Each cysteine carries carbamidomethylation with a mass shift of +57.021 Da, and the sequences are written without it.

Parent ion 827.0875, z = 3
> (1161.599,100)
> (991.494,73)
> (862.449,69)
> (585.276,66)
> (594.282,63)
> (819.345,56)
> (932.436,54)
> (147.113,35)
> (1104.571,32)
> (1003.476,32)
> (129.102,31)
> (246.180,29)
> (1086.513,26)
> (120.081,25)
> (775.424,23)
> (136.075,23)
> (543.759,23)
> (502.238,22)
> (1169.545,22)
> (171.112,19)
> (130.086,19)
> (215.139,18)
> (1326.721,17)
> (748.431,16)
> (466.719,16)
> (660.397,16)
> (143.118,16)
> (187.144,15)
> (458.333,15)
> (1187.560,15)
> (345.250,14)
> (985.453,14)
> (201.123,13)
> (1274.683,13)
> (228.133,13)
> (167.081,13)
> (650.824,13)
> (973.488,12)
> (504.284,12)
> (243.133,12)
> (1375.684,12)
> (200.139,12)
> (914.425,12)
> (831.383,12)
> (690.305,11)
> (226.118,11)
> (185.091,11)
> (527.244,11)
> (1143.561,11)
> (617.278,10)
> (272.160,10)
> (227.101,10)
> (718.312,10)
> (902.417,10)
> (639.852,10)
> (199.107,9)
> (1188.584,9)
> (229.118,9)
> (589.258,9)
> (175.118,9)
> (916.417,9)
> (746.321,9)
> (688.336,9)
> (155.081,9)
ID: TPEQAYEIATTLGIESDSDLVVK
Probability correct: 98%
Calculated mass: 2478.2377 Da; Error: +1.2 ppm; Share of listed intensity explained: 64%; Backbone bonds with an ion: 17 of 22; Organism: Stylophora pistillata; Neutral mass: 2478.241 Da; Order not fixed by the main ion series: T1-P2, E3-A5, S18-D19
Annotated peaks:
129.102  y1-H2O
130.086  y1-NH3
136.075  Y immonium
147.113  y1
171.112  a2
187.144  internal TL-CO
199.107  b2
201.123  internal DL-CO
215.139  internal TL
227.101  internal PE
229.118  internal DL
243.133  internal EI
246.180  y2
272.160  internal TLG
345.250  y3
458.333  y4
527.244  b5
589.258  internal PEQAY
660.397  y6
690.305  b6
775.424  y7
819.345  b7
862.449  y8
914.425  b8-H2O
932.436  b8
973.488  y9-H2O
985.453  b9-H2O
991.494  y9
1003.476  b9
1086.513  b10-H2O
1104.571  y10
1161.599  y11
1187.560  b11-H2O
1274.683  y12
1375.684  b13

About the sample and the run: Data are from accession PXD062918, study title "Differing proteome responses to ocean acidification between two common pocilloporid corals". The sample was taken from Stylophora pistillata. Protease: trypsin. Which fragmentation method? HCD.